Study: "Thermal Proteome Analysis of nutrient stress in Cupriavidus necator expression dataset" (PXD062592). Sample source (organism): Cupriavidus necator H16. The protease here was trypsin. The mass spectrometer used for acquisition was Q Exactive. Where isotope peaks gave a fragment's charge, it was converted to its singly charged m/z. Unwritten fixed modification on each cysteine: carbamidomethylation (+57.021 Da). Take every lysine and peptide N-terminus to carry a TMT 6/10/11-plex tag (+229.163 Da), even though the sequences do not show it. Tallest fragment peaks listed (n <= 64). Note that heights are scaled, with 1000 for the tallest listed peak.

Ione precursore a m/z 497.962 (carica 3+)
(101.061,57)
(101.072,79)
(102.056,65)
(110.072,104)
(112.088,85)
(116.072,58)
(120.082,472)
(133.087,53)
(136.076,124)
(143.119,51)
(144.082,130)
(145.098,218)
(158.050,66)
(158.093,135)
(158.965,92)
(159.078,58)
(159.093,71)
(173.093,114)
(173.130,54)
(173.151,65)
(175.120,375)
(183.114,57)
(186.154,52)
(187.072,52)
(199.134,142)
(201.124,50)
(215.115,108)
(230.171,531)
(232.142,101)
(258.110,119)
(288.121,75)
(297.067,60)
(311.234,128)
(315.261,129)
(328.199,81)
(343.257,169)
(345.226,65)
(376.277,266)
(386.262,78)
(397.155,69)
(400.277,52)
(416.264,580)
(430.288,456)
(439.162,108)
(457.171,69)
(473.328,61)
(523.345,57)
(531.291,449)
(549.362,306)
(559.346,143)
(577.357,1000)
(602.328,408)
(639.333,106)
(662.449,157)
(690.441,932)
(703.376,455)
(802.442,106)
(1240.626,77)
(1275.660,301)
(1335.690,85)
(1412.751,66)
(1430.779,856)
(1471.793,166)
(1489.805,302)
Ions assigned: y1 at 175.120; y2 at 232.142; y3 at 345.226; y4 at 416.264; y5 at 531.291; y6 at 602.328; y7 at 703.376; y8 at 802.442; b1 at 343.257; b2 at 430.288; b3 at 577.357; b4 at 690.441; y1-NH3 at 158.093; y2-NH3 at 215.115; y3-NH3 at 328.199; b3-H2O at 559.346; a1 at 315.261; a3 at 549.362; a4 at 662.449; int(TA-CO) at 145.098; int(AD-CO) at 159.078; int(TA) at 173.093; int(VT-CO) at 173.130; int(VT-H2O) at 183.114; int(AD) at 187.072; int(VT) at 201.124; int(ADA) at 258.110; int(TAD) at 288.121; immonium R-NH3 at 112.088; immonium F at 120.082; cleaved tag at 230.171
Assignment: ISFLVTADALGR (prob. 99%)
Modified residues: only the fixed ones; Chemical formula: C65[13C]4H115N16[15N]O19; Monoisotopic mass: 1490.8660 Da; Matched intensity: 66%; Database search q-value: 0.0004; Protein match: Copper resistance protein A, multi-copper oxidase (copA, Q0JZ57); Protein positions: 581-592; Stretches of unproven order: none